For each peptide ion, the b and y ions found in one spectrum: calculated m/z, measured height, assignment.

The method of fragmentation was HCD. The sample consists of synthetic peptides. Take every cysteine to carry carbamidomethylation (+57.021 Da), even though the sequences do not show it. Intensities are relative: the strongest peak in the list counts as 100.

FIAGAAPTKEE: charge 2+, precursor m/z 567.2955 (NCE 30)
148.0604 = 3 [y1]
261.1598 = 51 [b2]
277.1030 = 2 [y2]
302.1529 = 3 [y5(2+)]
332.1969 = 10 [b3]
389.2183 = 3 [b4]
405.1980 = 9 [y3]
460.2554 = 4 [b5]
506.2457 = 4 [y4]
531.2925 = 3 [b6]
603.2985 = 63 [y5]
674.3356 = 25 [y6]
745.3727 = 8 [y7]
802.3941 = 28 [y8]
873.4312 = 100 [y9]
986.5153 = 3 [y10]

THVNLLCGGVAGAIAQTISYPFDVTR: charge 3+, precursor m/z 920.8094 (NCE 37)
175.1190 = 21 [y1]
239.1139 = 26 [b2]
276.1666 = 10 [y2]
338.1823 = 17 [b3]
339.7003 = 1 [b6(2+)]
367.6952 = 4 [y6(2+)]
375.2350 = 54 [y3]
419.7156 = 2 [b7(2+)]
448.2263 = 5 [b8(2+)]
449.2269 = 2 [y7(2+)]
452.2252 = 16 [b4]
476.7371 = 11 [b9(2+)]
490.2620 = 9 [y4]
526.2713 = 13 [b10(2+)]
561.7899 = 9 [b11(2+)]
565.3093 = 29 [b5]
590.3006 = 16 [b12(2+)]
625.8192 = 8 [b13(2+)]
637.3304 = 6 [y5]
678.3933 = 30 [b6]
699.3566 = 2 [y12(2+)]
734.3832 = 86 [y6]
838.4240 = 13 [b7]
895.4454 = 6 [b8]
897.4465 = 45 [y7]
952.4669 = 47 [b9]
984.4785 = 100 [y8]
1051.5353 = 27 [b10]
1097.5626 = 43 [y9]
1098.5596 = 22 [y21(2+)]
1122.5724 = 13 [b11]
1179.5939 = 14 [b12]
1198.6102 = 34 [y10]
1250.6310 = 40 [b13]
1326.6688 = 16 [y11]
1363.7151 = 14 [b14]
1397.7059 = 22 [y12]
1434.7522 = 6 [b15]
1510.7900 = 5 [y13]
1638.8486 = 2 [y15]

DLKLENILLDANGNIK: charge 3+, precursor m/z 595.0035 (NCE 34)
147.1128 = 11 [y1]
229.1183 = 15 [b2]
260.1969 = 8 [y2]
357.2133 = 3 [b3]
374.2398 = 8 [y3]
431.2613 = 21 [y4]
470.2973 = 10 [b4]
545.3042 = 21 [y5]
599.3399 = 18 [b5]
616.3413 = 46 [y6]
713.3828 = 78 [b6]
731.3682 = 93 [y7]
826.4669 = 77 [b7]
844.4523 = 100 [y8]
939.5510 = 24 [b8]
957.5364 = 22 [y9]

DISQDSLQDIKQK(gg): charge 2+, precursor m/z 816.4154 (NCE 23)
229.1183 = 20 [b2]
261.1557 = 35 [y1]
316.1503 = 9 [b3]
389.2143 = 23 [y2]
444.2089 = 7 [b4]
517.3093 = 82 [y3]
559.2358 = 15 [b5]
630.3933 = 23 [y4]
646.2679 = 15 [b6]
658.8439 = 18 [y10(2+)]
702.3599 = 100 [y11(2+)]
745.4203 = 47 [y5]
758.9019 = 11 [y12(2+)]
873.4789 = 39 [y6]
887.4105 = 21 [b8]
986.5629 = 13 [y7]
1002.4374 = 28 [b9]
1073.5950 = 28 [y8]
1115.5215 = 45 [b10]
1188.6219 = 38 [y9]
1243.6165 = 8 [b11]
1316.6804 = 9 [y10]
1371.6750 = 22 [b12]
1403.7125 = 10 [y11]

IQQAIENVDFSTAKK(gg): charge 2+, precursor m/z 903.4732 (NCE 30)
242.1499 = 89 [b2]
261.1557 = 32 [y1]
370.2085 = 59 [b3]
389.2507 = 43 [y2]
441.2456 = 73 [b4]
460.2878 = 28 [y3]
554.3297 = 18 [b5]
561.3355 = 26 [y4]
648.3675 = 40 [y5]
782.9019 = 11 [y13(2+)]
795.4359 = 51 [y6]
797.4152 = 6 [b7]
896.4836 = 11 [b8]
910.4629 = 79 [y7]
1009.5313 = 33 [y8]
1123.5742 = 72 [y9]
1252.6168 = 100 [y10]
1365.7009 = 47 [y11]
1436.7380 = 48 [y12]
1564.7965 = 20 [y13]

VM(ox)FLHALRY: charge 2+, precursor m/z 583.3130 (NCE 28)
182.0812 = 31 [y1]
247.1111 = 41 [b2]
330.1848 = 21 [y5(2+)]
338.1823 = 10 [y2]
386.7269 = 5 [y6(2+)]
394.1795 = 36 [b3]
451.2664 = 13 [y3]
460.2610 = 38 [y7(2+)]
492.7760 = 29 [b8(2+)]
507.2636 = 10 [b4]
522.3035 = 40 [y4]
533.7787 = 53 [y8(2+)]
644.3225 = 11 [b5]
659.3624 = 90 [y5]
715.3596 = 7 [b6]
772.4464 = 40 [y6]
828.4437 = 4 [b7]
919.5148 = 100 [y7]
1066.5503 = 4 [y8]

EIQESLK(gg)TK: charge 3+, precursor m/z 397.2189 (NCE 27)
147.1128 = 13 [y1]
243.1339 = 2 [b2]
245.6528 = 2 [y3(2+)]
248.1605 = 66 [y2]
302.1949 = 4 [y4(2+)]
345.7109 = 9 [y5(2+)]
371.1925 = 6 [b3]
410.2322 = 1 [y6(2+)]
474.2614 = 5 [y7(2+)]
490.2984 = 100 [y3]
500.2351 = 4 [b4]
587.2672 = 3 [b5]
603.3824 = 23 [y4]
690.4145 = 27 [y5]
819.4570 = 6 [y6]

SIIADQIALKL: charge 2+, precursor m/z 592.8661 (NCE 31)
132.1019 = 5 [y1]
201.1234 = 74 [b2]
260.1969 = 41 [y2]
314.2074 = 18 [b3]
373.2809 = 12 [y3]
385.2445 = 6 [b4]
444.3181 = 20 [y4]
492.8080 = 4 [y9(2+)]
557.4021 = 9 [y5]
628.3301 = 5 [b6]
685.4607 = 10 [y6]
741.4141 = 4 [b7]
800.4876 = 45 [y7]
871.5247 = 100 [y8]
984.6088 = 84 [y9]

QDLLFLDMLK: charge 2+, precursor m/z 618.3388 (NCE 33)
147.1128 = 35 [y1]
244.0928 = 47 [b2]
260.1969 = 29 [y2]
357.1768 = 40 [b3]
383.7120 = 2 [y6(2+)]
391.2374 = 33 [y3]
440.2541 = 2 [y7(2+)]
470.2609 = 6 [b4]
506.2643 = 35 [y4]
617.3293 = 2 [b5]
619.3484 = 56 [y5]
766.4167 = 100 [y6]
879.5009 = 41 [y7]
992.5849 = 23 [y8]
1089.5649 = 1 [b9]
1107.6118 = 9 [y9]

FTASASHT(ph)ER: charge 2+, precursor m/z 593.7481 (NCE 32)
175.1190 = 31 [y1]
249.1234 = 78 [b2]
304.1616 = 71 [y2]
355.1369 = 19 [y5(2+)]
390.6555 = 18 [y6(2+)]
434.1714 = 52 [y7(2+)]
469.6900 = 57 [y8(2+)]
520.2139 = 55 [y9(2+)]
709.2665 = 42 [y5]
780.3036 = 33 [y6]
867.3356 = 76 [y7]
938.3727 = 100 [y8]

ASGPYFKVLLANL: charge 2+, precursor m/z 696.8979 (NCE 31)
132.1019 = 17 [y1]
159.0764 = 10 [b2]
246.1448 = 100 [y2]
317.1819 = 28 [y3]
430.2660 = 11 [y4]
476.2140 = 12 [b5]
482.2686 = 13 [b9(2+)]
538.8106 = 12 [b10(2+)]
623.2824 = 20 [b6]
751.3774 = 17 [b7]
770.5134 = 9 [y7]
850.4457 = 52 [b8]
963.5298 = 90 [b9]
1076.6139 = 57 [b10]
1147.6510 = 56 [b11]

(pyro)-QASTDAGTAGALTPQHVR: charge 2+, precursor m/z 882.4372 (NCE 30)
175.1190 = 14 [y1]
270.1085 = 7 [b3]
274.1874 = 12 [y2]
371.1561 = 8 [b4]
411.2463 = 13 [y3]
486.1831 = 49 [b5]
489.7776 = 3 [y9(2+)]
525.2961 = 5 [y10(2+)]
539.3049 = 3 [y4]
557.2202 = 36 [b6]
575.8200 = 4 [y11(2+)]
604.3307 = 8 [y12(2+)]
614.2416 = 16 [b7]
636.3576 = 100 [y5]
639.8493 = 12 [y13(2+)]
715.2893 = 13 [b8]
737.4053 = 47 [y6]
747.8866 = 1 [y15(2+)]
786.3264 = 4 [b9]
791.4026 = 2 [y16(2+)]
843.3479 = 11 [b10]
850.4894 = 33 [y7]
914.3850 = 6 [b11]
921.5265 = 17 [y8]
978.5479 = 65 [y9]
1049.5851 = 39 [y10]
1128.5167 = 2 [b13]
1150.6327 = 14 [y11]
1207.6542 = 31 [y12]
1278.6913 = 8 [y13]
1393.7183 = 3 [y14]
1490.6870 = 2 [b16]
1589.7554 = 2 [b17]